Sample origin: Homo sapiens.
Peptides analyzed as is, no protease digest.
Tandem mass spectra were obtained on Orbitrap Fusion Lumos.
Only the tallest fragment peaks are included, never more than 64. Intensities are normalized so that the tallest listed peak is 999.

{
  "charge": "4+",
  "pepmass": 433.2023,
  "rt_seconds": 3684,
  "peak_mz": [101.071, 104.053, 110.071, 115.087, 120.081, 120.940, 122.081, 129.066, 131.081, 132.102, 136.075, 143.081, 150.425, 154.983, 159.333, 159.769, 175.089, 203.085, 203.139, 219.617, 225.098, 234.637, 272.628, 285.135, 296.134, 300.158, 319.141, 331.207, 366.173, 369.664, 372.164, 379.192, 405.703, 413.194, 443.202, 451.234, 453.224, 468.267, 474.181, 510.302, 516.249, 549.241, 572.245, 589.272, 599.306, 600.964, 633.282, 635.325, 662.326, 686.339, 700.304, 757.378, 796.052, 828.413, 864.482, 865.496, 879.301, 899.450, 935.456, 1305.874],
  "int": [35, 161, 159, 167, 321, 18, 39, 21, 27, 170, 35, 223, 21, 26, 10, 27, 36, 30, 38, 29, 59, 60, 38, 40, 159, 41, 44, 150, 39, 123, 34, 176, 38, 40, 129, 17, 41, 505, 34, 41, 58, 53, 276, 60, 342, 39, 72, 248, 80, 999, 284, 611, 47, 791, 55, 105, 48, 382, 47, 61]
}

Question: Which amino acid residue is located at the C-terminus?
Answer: Residue: glycine (G).

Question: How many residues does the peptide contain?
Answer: 16 residues.

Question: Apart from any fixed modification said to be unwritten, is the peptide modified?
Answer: No, none.

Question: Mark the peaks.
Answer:
* 101.071 = immonium Q
* 104.053 = immonium M
* 110.071 = immonium H
* 115.087 = AA-28 internal
* 120.081 = immonium F
* 131.081 = a2
* 143.081 = AA internal
* 175.089 = MA-28 internal
* 203.085 = MA internal
* 225.098 = SH internal
* 234.637 = y4^2+
* 285.135 = HF internal
* 296.134 = b3
* 300.158 = y5^2+
* 331.207 = y3
* 372.164 = SHF internal
* 379.192 = y7^2+
* 405.703 = y8-18^2+
* 443.202 = b4
* 468.267 = y4
* 572.245 = b5
* 599.306 = y5
* 686.339 = y6
* 700.304 = b6
* 757.378 = y7
* 828.413 = y8
* 899.450 = y9

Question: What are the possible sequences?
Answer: ASHFEQMAAASMHRVG, probability 0.99

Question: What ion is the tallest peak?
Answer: Identity of m/z 686.339: y6 - the last 6 residues (SMHRVG), charge 1+.

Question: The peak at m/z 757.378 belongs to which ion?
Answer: m/z 757.378 is labelled y7, which refers to the last 7 residues (ASMHRVG), charge 1+.